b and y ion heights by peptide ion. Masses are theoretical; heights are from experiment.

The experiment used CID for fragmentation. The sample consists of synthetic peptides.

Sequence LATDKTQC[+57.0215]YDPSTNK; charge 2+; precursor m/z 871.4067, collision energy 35
  [286.176] 2 b(3)
  [362.203] 6 y(3)
  [401.203] 7 b(4)
  [412.693] 4 y(7)^2+
  [492.708] 2 y(8)^2+
  [529.298] 7 b(5)
  [546.288] 100 y(5)
  [556.737] 9 y(9)^2+
  [630.346] 3 b(6)
  [647.293] 1 b(11)^2+
  [661.315] 7 y(6)
  [671.309] 3 y(11)^2+
  [728.822] 1 y(12)^2+
  [741.332] 5 b(13)^2+
  [758.404] 10 b(7)
  [779.346] 4 y(13)^2+
  [814.865] 7 y(14)^2+
  [824.378] 24 y(7)
  [918.435] 5 b(8)
  [984.409] 11 y(8)
  [1081.498] 4 b(9)
  [1112.468] 5 y(9)
  [1196.525] 87 b(10)
  [1213.515] 16 y(10)
  [1341.610] 3 y(11)
  [1380.610] 2 b(12)

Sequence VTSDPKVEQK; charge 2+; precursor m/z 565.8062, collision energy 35
  [201.123] 16 b(2)
  [275.171] 22 y(2)
  [288.155] 3 b(3)
  [316.192] 3 y(5)^2+
  [364.203] 1 b(7)^2+
  [364.719] 37 y(6)^2+
  [403.182] 28 b(4)
  [404.214] 10 y(3)
  [422.232] 4 y(7)^2+
  [428.724] 46 b(8)^2+
  [465.748] 41 y(8)^2+
  [492.753] 6 b(9)^2+
  [500.235] 4 b(5)
  [503.282] 15 y(4)
  [516.272] 35 y(9)^2+
  [628.330] 3 b(6)
  [631.377] 3 y(5)
  [727.398] 7 b(7)
  [728.430] 100 y(6)
  [843.457] 10 y(7)
  [856.441] 63 b(8)
  [930.489] 34 y(8)
  [984.500] 18 b(9)
  [1031.537] 6 y(9)

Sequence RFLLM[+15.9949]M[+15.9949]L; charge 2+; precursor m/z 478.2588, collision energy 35
  [279.137] 33 y(2)
  [304.177] 4 b(2)
  [339.194] 11 b(5)^2+
  [412.712] 100 b(6)^2+
  [417.261] 20 b(3)
  [426.173] 33 y(3)
  [530.345] 36 b(4)
  [539.257] 17 y(4)
  [652.341] 4 y(5)
  [677.380] 51 b(5)
  [824.416] 25 b(6)

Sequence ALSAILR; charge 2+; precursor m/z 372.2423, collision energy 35
  [175.119] 3 y(1)
  [185.128] 28 b(2)
  [272.160] 5 b(3)
  [280.182] 3 y(5)^2+
  [288.203] 6 y(2)
  [336.724] 2 y(6)^2+
  [343.198] 3 b(4)
  [401.287] 10 y(3)
  [456.282] 4 b(5)
  [472.324] 8 y(4)
  [559.356] 100 y(5)
  [569.366] 2 b(6)

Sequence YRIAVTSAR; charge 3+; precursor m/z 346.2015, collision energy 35
  [167.098] 5 y(3)^2+
  [175.119] 9 y(1)
  [217.622] 65 y(4)^2+
  [246.156] 15 y(2)
  [252.650] 22 b(4)^2+
  [267.156] 14 y(5)^2+
  [302.674] 94 y(6)^2+
  [320.172] 3 b(2)
  [333.188] 48 y(3)
  [352.708] 14 b(6)^2+
  [359.216] 3 y(7)^2+
  [396.224] 9 b(7)^2+
  [431.743] 9 b(8)^2+
  [433.256] 14 b(3)
  [434.236] 100 y(4)
  [437.267] 5 y(8)^2+
  [504.293] 32 b(4)
  [533.304] 11 y(5)
  [603.361] 32 b(5)
  [604.341] 11 y(6)
  [704.409] 3 b(6)

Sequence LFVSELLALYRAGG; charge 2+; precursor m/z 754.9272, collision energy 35
  [261.160] 3 b(2)
  [360.228] 46 b(3)
  [523.262] 90 y(5)
  [575.317] 4 y(11)^2+
  [576.303] 7 b(5)
  [624.851] 7 y(12)^2+
  [636.346] 50 y(6)
  [653.382] 71 b(11)^2+
  [689.387] 100 b(6)
  [707.383] 43 y(7)
  [717.411] 33 b(13)^2+
  [802.471] 26 b(7)
  [820.468] 19 y(8)
  [873.508] 40 b(8)
  [933.552] 10 y(9)
  [986.592] 52 b(9)
  [1062.594] 2 y(10)
  [1149.655] 42 b(10)
  [1248.695] 3 y(12)
  [1305.757] 42 b(11)
  [1376.794] 1 b(12)

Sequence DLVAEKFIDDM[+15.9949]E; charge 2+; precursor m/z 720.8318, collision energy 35
  [229.118] 7 b(2)
  [295.096] 10 y(2)
  [328.187] 16 b(3)
  [328.684] 3 b(6)^2+
  [399.224] 6 b(4)
  [410.123] 13 y(3)
  [525.150] 57 y(4)
  [528.266] 21 b(5)
  [557.242] 1 y(9)^2+
  [573.787] 3 b(10)^2+
  [606.776] 17 y(10)^2+
  [638.234] 20 y(5)
  [647.305] 18 b(11)^2+
  [656.361] 15 b(6)
  [663.318] 1 y(11)^2+
  [785.302] 38 y(6)
  [803.430] 15 b(7)
  [913.397] 17 y(7)
  [916.514] 100 b(8)
  [1031.541] 24 b(9)
  [1042.440] 17 y(8)
  [1113.477] 38 y(9)
  [1146.568] 11 b(10)
  [1212.545] 6 y(10)
  [1293.603] 4 b(11)

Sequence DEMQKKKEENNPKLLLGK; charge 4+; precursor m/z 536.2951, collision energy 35
  [204.134] 9 y(2)
  [245.077] 20 b(2)
  [256.850] 2 y(7)^3+
  [317.218] 9 y(3)
  [376.117] 5 b(3)
  [384.771] 14 y(7)^2+
  [430.302] 14 y(4)
  [441.792] 2 y(8)^2+
  [444.734] 14 b(7)^2+
  [458.882] 2 b(11)^3+
  [461.605] 36 y(12)^3+
  [491.233] 7 b(12)^3+
  [498.814] 45 y(9)^2+
  [504.176] 34 b(4)
  [509.255] 9 b(8)^2+
  [543.386] 25 y(5)
  [547.002] 11 y(14)^3+
  [563.335] 11 y(10)^2+
  [571.626] 9 b(14)^3+
  [573.777] 9 b(9)^2+
  [589.688] 23 y(15)^3+
  [609.321] 16 b(15)^3+
  [627.856] 64 y(11)^2+
  [630.798] 9 b(10)^2+
  [632.271] 14 b(5)
  [633.368] 100 y(16)^3+
  [647.015] 20 b(16)^3+
  [666.023] 25 b(17)^3+
  [676.382] 9 y(17)^3+
  [687.820] 39 b(11)^2+
  [691.904] 32 y(12)^2+
  [736.346] 14 b(12)^2+
  [755.951] 11 y(13)^2+
  [760.366] 9 b(6)
  [768.534] 7 y(7)
  [800.393] 16 b(13)^2+
  [819.999] 11 y(14)^2+
  [856.935] 14 b(14)^2+
  [913.477] 7 b(15)^2+

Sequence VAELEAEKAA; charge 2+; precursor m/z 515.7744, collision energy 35
  [161.092] 5 y(2)
  [171.113] 10 b(2)
  [245.137] 2 y(5)^2+
  [289.187] 13 y(3)
  [300.155] 16 b(3)
  [413.239] 16 b(4)
  [418.230] 10 y(4)
  [430.722] 28 y(8)^2+
  [435.732] 33 b(8)^2+
  [466.240] 4 y(9)^2+
  [471.251] 100 b(9)^2+
  [489.267] 30 y(5)
  [542.282] 17 b(5)
  [613.319] 10 b(6)
  [618.309] 29 y(6)
  [731.393] 22 y(7)
  [742.362] 22 b(7)
  [860.436] 22 y(8)
  [870.457] 32 b(8)
  [931.473] 5 y(9)
  [941.494] 13 b(9)

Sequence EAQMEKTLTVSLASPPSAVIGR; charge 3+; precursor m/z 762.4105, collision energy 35
  [232.140] 2 y(2)
  [329.146] 2 b(3)
  [345.224] 3 y(3)
  [350.211] 2 y(7)^2+
  [359.165] 2 b(6)^2+
  [398.737] 24 y(8)^2+
  [442.253] 5 y(9)^2+
  [444.293] 4 y(4)
  [460.186] 2 b(4)
  [466.231] 3 b(8)^2+
  [477.772] 2 y(10)^2+
  [515.330] 4 y(5)
  [516.755] 2 b(9)^2+
  [534.314] 4 y(11)^2+
  [566.289] 5 b(10)^2+
  [577.830] 6 y(12)^2+
  [589.229] 6 b(5)
  [602.362] 4 y(6)
  [609.805] 7 b(11)^2+
  [627.364] 5 y(13)^2+
  [666.347] 18 b(12)^2+
  [677.888] 10 y(14)^2+
  [699.415] 22 y(7)
  [701.866] 67 b(13)^2+
  [717.324] 7 b(6)
  [734.430] 24 y(15)^2+
  [745.382] 71 b(14)^2+
  [784.954] 5 y(16)^2+
  [793.908] 6 b(15)^2+
  [796.468] 100 y(8)
  [818.371] 4 b(7)
  [842.435] 4 b(16)^2+
  [883.500] 77 y(9)
  [885.951] 5 b(17)^2+
  [913.523] 5 y(18)^2+
  [921.469] 8 b(18)^2+
  [931.455] 9 b(8)
  [954.537] 37 y(10)
  [971.004] 7 b(19)^2+
  [979.043] 5 y(19)^2+
  [1027.546] 19 b(20)^2+
  [1032.503] 4 b(9)
  [1043.072] 5 y(20)^2+
  [1056.056] 6 b(21)^2+
  [1067.621] 3 y(11)
  [1078.591] 4 y(21)^2+
  [1131.571] 11 b(10)
  [1154.653] 3 y(12)
  [1218.604] 3 b(11)
  [1331.688] 3 b(12)
  [1402.725] 3 b(13)
  [1489.757] 9 b(14)

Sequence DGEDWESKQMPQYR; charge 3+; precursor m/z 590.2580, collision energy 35
  [282.150] 18 y(4)^2+
  [302.098] 4 b(3)
  [338.182] 2 y(2)
  [347.671] 3 y(5)^2+
  [411.700] 2 y(6)^2+
  [417.125] 3 b(4)
  [466.241] 4 y(3)
  [474.191] 3 b(8)^2+
  [475.747] 3 y(7)^2+
  [519.263] 10 y(8)^2+
  [538.220] 30 b(9)^2+
  [563.294] 100 y(4)
  [583.785] 4 y(9)^2+
  [603.740] 28 b(10)^2+
  [652.267] 2 b(11)^2+
  [676.824] 14 y(10)^2+
  [694.334] 9 y(5)
  [716.296] 1 b(12)^2+
  [732.247] 3 b(6)
  [734.338] 27 y(11)^2+
  [798.859] 5 y(12)^2+
  [819.279] 2 b(7)
  [822.393] 4 y(6)
  [947.374] 3 b(8)
  [1075.433] 12 b(9)
  [1206.473] 5 b(10)

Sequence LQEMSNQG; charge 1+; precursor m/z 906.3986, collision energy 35
  [318.141] 2 y(3)
  [371.193] 12 b(3)
  [405.173] 7 y(4)
  [502.233] 13 b(4)
  [536.213] 22 y(5)
  [589.265] 9 b(5)
  [665.256] 38 y(6)
  [703.308] 29 b(6)
  [793.315] 1 y(7)
  [831.367] 100 b(7)

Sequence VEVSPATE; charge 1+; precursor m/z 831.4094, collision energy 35
  [249.108] 5 y(2)
  [320.145] 2 y(3)
  [415.219] 2 b(4)
  [417.198] 100 y(4)
  [504.230] 31 y(5)
  [512.271] 1 b(5)
  [583.309] 14 b(6)
  [603.298] 17 y(6)
  [684.356] 32 b(7)
  [732.341] 2 y(7)

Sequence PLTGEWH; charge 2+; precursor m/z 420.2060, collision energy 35
  [156.077] 40 y(1)
  [211.144] 28 b(2)
  [264.614] 2 y(4)^2+
  [312.192] 28 b(3)
  [315.138] 2 y(5)^2+
  [342.156] 23 y(2)
  [369.213] 4 b(4)
  [371.680] 2 y(6)^2+
  [498.256] 15 b(5)
  [528.220] 17 y(4)
  [629.268] 100 y(5)
  [684.335] 19 b(6)
  [742.352] 11 y(6)